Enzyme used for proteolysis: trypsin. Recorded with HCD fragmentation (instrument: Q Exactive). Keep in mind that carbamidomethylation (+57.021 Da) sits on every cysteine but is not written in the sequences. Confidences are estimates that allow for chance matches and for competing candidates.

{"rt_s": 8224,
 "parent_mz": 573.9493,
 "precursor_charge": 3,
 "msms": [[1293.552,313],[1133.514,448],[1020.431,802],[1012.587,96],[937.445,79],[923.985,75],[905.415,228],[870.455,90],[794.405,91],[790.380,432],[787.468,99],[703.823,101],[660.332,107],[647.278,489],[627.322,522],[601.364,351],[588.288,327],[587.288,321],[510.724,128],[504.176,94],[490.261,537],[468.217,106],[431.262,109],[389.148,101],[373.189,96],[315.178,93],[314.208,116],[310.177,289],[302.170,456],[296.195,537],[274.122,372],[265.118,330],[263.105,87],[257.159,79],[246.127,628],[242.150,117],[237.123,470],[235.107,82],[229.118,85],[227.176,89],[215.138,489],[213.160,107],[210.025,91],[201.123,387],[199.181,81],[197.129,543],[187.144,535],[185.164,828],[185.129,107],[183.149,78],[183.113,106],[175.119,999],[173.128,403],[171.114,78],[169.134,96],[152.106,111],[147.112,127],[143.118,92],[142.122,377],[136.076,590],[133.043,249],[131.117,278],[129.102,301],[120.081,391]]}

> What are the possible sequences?
LTVICLDDYHSLDR [99%]

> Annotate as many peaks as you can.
[(175.119, "y1+"), (185.164, "int. VI-CO"), (1020.431, "y8+"), (246.127, "int. IC-CO"), (136.076, "Y immonium"), (197.129, "b2-H2O+"), (296.195, "b3-H2O+"), (490.261, "y4+"), (187.144, "a2+"), (627.322, "y5+"), (647.278, "y10++"), (215.138, "b2+"), (237.123, "y4-NH3++"), (1133.514, "y9+"), (790.380, "y6+"), (173.128, "int. TV-CO"), (201.123, "int. TV"), (274.122, "int. IC"), (1293.552, "y10+"), (133.043, "C(cam) immonium"), (905.415, "y7+"), (510.724, "y8++"), (314.208, "b3+"), (213.160, "int. VI"), (183.113, "int. TV-H2O"), (389.148, "int. CLD"), (703.823, "y11++"), (373.189, "int. VIC"), (504.176, "int. CLDD"), (229.118, "int. LD")]

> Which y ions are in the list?
y1, y4, y5, y6, y7, y8, y9, y10 and y11.

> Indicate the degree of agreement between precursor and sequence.
We calculate m/z 573.9505, so the error is -2.1 ppm.

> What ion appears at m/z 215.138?
You are looking at b2+ at m/z 215.138, which corresponds to the first 2 residues (LT), charge 1+.